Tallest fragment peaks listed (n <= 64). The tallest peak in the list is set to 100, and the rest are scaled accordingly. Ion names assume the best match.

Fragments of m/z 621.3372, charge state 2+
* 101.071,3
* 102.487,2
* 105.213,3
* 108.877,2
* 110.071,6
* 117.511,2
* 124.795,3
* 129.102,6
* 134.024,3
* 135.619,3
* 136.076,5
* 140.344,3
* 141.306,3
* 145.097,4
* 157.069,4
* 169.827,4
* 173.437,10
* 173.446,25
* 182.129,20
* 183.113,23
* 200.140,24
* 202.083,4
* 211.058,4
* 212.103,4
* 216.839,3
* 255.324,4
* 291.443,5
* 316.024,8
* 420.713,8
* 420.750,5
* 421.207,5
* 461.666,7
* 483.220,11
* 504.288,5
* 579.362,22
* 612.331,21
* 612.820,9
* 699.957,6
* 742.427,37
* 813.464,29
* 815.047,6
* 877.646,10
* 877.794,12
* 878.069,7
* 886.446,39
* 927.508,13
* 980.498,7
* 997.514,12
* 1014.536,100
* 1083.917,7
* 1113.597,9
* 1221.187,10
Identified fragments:
579.362  y4
742.427  y5
813.464  y6
927.508  y7
1014.536  y8
1113.597  y9
129.102  y1-H2O
997.514  y8-NH3
483.220  b5-NH3
101.071  a1
200.140  a2
612.331  parent-H2O²⁺
612.820  parent-NH3²⁺
202.083  int SN
136.076  Imm-Y
Peptide call: QVSNAYLYRK, probability 99%
Mods: none; Theoretical neutral mass: 1240.6564 Da; Precursor error: +2.8 ppm; Intensity explained: 52%; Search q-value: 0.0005; Species: Homo sapiens; Measured neutral mass: 1240.660 Da; Order not fixed by the main ion series: L7-K10

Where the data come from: The material is from Homo sapiens. The peptides were analyzed without enzymatic digestion. Mass spectrometer used: Orbitrap Fusion.